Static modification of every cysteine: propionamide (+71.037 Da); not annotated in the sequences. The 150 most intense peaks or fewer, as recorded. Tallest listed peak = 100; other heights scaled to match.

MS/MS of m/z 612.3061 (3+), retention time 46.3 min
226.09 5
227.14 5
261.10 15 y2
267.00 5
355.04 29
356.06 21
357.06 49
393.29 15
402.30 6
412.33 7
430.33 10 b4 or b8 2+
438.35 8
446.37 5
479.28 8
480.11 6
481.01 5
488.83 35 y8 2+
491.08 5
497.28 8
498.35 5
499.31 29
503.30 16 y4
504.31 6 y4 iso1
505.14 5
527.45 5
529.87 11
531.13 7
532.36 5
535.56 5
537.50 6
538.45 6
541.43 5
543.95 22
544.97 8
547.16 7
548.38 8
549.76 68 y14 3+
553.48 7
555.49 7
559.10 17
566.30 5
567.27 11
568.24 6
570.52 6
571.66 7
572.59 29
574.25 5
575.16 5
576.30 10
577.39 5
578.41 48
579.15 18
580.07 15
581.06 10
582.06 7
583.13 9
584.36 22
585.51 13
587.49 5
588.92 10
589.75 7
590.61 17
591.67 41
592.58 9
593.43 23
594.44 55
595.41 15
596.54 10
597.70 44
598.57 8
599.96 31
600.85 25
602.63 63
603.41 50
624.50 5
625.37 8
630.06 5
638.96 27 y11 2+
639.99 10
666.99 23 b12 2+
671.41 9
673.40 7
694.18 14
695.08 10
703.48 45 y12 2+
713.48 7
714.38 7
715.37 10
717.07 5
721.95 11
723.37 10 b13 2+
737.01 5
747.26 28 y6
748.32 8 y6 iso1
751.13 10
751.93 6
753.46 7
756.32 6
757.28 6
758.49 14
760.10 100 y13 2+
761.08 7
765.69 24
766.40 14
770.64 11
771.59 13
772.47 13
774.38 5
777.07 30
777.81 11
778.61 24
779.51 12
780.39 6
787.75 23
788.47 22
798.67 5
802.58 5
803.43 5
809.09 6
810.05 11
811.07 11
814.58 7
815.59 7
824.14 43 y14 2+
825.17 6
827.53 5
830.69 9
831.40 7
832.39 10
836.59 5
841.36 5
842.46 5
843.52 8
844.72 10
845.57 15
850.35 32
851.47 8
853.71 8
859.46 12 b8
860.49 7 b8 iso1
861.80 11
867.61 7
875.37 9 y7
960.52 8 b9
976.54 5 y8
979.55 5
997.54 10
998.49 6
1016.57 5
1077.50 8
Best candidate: TSKLEGNETKEDLENK [very high]
Modifications: none
Elemental formula: C75H127N21O32
Theoretical neutral mass: 1833.8956 Da
Bond coverage: 10 of 15
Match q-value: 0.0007
Protein's organism: Clostridioides difficile
Neutral mass: 1833.896 Da
Residues whose order the peaks leave open: T1-S2, G6-E8, E11-D12, N15-K16

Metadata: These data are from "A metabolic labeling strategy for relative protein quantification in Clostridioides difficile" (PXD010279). Source species: Clostridioides difficile 630. The study establishes 15N metabolic labeling for relative protein quantification in Clostridioides difficile 630Δerm. Cytosolic proteomes of cells grown in complex medium (BHI) and two minimal media (CDMM, CDCM), harvested in late exponential and early stationary phase in biological triplicates, were spiked with a 15N-labelled heavy standard and compared with label-free quantification (NSAF, LFQ). The sample: strain: 630Δerm; material: cells; extract: cytosolic protein fraction; medium: brain heart infusion (BHI) complex medium; time: late exponential phase; internal standard: 15N-labelled cells grown on 15N-CDCM. Peptides were produced with trypsin as the protease. Note that the data were acquired on LTQ Orbitrap Velos with CID fragmentation. Expect fragment mass errors of up to 0.5 m/z.